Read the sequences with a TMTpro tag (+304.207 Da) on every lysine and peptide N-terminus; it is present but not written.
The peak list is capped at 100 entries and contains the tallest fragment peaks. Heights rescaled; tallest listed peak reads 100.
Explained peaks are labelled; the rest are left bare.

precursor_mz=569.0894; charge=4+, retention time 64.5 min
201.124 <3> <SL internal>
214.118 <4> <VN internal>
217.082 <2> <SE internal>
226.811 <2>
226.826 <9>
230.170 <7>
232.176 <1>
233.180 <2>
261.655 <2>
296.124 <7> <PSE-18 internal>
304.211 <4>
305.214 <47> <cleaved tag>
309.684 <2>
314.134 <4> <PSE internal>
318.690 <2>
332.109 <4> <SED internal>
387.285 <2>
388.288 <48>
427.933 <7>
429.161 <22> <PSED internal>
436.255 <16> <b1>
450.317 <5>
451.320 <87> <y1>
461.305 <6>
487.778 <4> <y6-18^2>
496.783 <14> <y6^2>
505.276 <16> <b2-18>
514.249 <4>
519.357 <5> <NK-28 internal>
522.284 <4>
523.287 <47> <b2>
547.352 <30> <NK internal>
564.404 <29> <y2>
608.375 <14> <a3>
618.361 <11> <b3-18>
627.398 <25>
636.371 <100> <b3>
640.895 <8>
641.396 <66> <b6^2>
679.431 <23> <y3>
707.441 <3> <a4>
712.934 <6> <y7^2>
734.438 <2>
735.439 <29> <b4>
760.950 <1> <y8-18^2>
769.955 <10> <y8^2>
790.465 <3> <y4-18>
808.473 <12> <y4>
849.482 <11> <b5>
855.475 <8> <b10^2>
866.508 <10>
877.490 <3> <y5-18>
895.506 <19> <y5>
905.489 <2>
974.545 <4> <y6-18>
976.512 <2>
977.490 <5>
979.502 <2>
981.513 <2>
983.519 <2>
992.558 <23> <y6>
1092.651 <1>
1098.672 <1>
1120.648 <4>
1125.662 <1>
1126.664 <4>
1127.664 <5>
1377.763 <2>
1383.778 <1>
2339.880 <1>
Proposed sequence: MSLVNKPSEDIK
Estimated confidence: 99%
Modifications: only the fixed ones
Formula: C82[13C]21H176N18[15N]6O29S
Intensity explained: 79%
Bonds covered: 11 of 11
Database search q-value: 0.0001
Protein match: Beta sliding clamp (dnaN, Q6MRS0)
Position in protein: 177-188
Measured neutral mass: 2272.328 Da
Order not fixed by the main ion series: none

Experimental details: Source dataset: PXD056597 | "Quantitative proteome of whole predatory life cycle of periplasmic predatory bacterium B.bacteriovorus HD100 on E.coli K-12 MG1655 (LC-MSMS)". Derived from Bdellovibrio bacteriovorus HD100. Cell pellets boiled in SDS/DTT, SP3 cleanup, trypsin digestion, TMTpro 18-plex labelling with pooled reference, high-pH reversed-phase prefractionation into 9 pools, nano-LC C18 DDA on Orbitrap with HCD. Sample details: strain: HD100 and K-12 MG1655; material: cell pellet; genotype: wild type; medium: Ca/HEPES buffer. Protein cleavage by trypsin. Instrument | Orbitrap Fusion Lumos.